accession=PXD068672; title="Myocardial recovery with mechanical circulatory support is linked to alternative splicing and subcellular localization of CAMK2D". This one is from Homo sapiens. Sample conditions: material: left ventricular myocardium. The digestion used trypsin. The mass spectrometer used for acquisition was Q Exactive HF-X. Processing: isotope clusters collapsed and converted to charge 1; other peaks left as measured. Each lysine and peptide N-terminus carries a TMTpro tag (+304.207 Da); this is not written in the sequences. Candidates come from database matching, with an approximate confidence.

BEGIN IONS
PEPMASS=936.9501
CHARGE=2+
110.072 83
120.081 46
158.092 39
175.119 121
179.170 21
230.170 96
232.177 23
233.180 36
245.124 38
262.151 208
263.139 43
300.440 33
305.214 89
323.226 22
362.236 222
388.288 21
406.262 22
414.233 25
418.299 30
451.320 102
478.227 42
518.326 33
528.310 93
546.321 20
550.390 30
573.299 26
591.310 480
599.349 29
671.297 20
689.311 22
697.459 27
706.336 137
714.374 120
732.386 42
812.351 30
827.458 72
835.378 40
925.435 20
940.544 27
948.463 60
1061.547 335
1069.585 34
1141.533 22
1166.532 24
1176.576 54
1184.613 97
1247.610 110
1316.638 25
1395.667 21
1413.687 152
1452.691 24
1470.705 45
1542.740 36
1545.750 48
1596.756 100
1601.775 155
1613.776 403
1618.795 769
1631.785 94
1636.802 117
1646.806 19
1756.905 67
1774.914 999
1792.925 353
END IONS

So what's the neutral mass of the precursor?
Neutral mass: 1871.886 Da; formula: (m/z − 1.00728) × 2.

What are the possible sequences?
GPS(ph)ADLLEDLSESR
Conf.: confident, 99%

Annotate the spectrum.
158.092 = y1-NH3, 175.119 = y1, 245.124 = y2-NH3, 262.151 = y2, 305.214 = whole tag, 362.236 = b1, 478.227 = y4, 528.310 = b3-H3PO4, 573.299 = y5-H2O, 591.310 = y5, 599.349 = b4-H3PO4, 689.311 = y6-NH3, 706.336 = y6, 714.374 = b5-H3PO4, 812.351 = b5, 827.458 = b6-H3PO4, 835.378 = y7, 925.435 = b6, 940.544 = b7-H3PO4, 948.463 = y8, 1061.547 = y9, 1069.585 = b8-H3PO4, 1176.576 = y10, 1184.613 = b9-H3PO4, 1247.610 = y11, 1316.638 = y12-H3PO4, 1395.667 = b10, 1413.687 = y13-H3PO4